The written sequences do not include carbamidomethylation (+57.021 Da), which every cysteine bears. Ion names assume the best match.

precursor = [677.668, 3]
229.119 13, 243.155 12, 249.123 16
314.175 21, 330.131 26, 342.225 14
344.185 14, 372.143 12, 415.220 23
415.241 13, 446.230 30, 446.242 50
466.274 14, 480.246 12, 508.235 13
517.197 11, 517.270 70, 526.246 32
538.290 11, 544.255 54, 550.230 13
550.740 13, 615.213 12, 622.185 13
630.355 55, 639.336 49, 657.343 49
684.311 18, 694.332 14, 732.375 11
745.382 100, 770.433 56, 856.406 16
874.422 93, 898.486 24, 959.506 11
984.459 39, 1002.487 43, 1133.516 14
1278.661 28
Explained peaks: none
Possible identities: no confident match

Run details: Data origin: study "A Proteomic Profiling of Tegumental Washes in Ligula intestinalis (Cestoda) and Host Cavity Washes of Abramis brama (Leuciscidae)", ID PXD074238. Proteolytic enzyme: trypsin. Instrument = timsTOF Pro.